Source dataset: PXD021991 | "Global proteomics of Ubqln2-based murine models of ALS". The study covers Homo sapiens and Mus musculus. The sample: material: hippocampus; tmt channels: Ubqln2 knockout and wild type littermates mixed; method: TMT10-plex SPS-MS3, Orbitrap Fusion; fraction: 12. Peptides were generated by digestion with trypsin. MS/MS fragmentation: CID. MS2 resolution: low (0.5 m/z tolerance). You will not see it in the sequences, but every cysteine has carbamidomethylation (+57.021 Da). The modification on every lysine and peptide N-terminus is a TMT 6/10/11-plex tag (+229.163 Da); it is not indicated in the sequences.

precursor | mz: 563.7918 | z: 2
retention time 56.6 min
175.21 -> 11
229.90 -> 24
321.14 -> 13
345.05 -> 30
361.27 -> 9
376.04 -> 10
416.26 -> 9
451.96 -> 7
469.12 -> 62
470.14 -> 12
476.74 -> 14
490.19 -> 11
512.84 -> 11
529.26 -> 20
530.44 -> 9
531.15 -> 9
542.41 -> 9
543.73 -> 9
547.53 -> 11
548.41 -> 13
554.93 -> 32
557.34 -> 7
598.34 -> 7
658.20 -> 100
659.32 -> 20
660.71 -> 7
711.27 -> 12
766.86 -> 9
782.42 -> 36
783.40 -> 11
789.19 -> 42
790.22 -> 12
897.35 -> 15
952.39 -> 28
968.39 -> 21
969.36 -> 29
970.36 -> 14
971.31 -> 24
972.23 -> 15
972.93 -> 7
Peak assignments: 175.21 y1; 321.14 y2-NH3; 345.05 b1; 416.26 b2; 451.96 y3-NH3; 469.12 y3; 470.14 y3 isotope; 529.26 b3; 530.44 b3 isotope; 554.93 parent-H2O++; 598.34 y4; 658.20 b4; 659.32 b4 isotope; 711.27 y5; 782.42 y6; 783.40 y6 isotope; 789.19 b5; 790.22 b5 isotope; 952.39 b6
Interpretation: DALEMYR, confident
Formula: C46[13C]4H80N11[15N]O15S; Share of listed intensity explained: 63%; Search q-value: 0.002